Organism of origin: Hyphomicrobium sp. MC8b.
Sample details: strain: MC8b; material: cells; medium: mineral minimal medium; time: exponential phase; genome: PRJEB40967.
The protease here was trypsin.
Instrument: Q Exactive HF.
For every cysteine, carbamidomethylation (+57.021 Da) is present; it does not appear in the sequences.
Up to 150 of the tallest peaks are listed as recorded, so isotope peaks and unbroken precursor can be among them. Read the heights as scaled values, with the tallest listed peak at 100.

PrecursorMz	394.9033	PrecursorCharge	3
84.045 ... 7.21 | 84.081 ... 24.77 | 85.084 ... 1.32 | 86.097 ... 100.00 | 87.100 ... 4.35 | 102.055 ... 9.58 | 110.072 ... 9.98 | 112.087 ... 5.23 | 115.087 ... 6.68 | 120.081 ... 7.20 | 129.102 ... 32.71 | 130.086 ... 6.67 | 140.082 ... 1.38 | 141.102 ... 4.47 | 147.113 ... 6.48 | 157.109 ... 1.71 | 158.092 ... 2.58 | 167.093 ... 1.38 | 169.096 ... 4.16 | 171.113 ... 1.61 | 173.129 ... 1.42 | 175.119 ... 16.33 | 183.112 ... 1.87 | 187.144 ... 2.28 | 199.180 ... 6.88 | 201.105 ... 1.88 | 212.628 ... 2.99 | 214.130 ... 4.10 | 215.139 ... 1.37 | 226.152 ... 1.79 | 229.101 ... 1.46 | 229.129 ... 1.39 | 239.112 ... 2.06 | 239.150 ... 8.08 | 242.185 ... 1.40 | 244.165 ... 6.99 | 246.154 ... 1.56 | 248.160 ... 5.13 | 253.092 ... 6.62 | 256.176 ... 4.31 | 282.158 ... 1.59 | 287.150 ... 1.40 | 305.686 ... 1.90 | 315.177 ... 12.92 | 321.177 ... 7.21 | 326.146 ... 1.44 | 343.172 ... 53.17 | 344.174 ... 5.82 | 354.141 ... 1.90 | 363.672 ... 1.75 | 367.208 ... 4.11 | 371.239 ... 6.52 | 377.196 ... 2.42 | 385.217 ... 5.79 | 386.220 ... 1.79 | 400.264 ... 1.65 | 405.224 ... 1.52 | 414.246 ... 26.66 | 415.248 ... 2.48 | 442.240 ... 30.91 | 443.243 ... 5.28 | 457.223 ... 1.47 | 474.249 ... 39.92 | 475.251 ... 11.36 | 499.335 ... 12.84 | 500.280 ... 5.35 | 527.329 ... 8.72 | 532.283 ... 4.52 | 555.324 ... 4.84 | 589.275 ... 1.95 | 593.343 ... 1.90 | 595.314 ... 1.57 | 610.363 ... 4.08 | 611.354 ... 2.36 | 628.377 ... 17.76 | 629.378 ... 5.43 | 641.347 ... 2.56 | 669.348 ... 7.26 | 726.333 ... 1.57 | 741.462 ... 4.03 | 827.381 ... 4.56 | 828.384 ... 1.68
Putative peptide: RGEVIEVRPK
Confidence in the match: almost certain
Chemical formula: C51H91N17O15 | Mass error: +0.0 ppm | Matched intensity: 66% | Backbone bonds with an ion: 8 of 9 | Protein match: Large ribosomal subunit protein uL24 (rplX, N0B5A9) | Location: 23-32
Labelled peaks:
- E-H2O immonium, 84.045
- K-NH3 immonium, 84.081
- K-NH3 immonium isotope, 85.084
- L/I immonium, 86.097
- L/I immonium isotope, 87.100
- E immonium, 102.055
- R-NH3 immonium, 112.087
- y1-H2O, 129.102
- y1-NH3, 130.086
- y1, 147.113
- b2, 214.130
- y2, 244.165
- VR internal, 256.176
- y5-H2O 2+, 305.686
- a3, 315.177
- b3-NH3, 326.146
- b3, 343.172
- b3 isotope, 344.174
- EVR-H2O internal, 367.208
- EVR internal, 385.217
- EVR internal isotope, 386.220
- y3, 400.264
- a4, 414.246
- a4 isotope, 415.248
- b4, 442.240
- b4 isotope, 443.243
- y4, 499.335
- a5, 527.329
- b5, 555.324
- y5-H2O, 610.363
- y5-NH3, 611.354
- y5, 628.377
- y5 isotope, 629.378
- y6, 741.462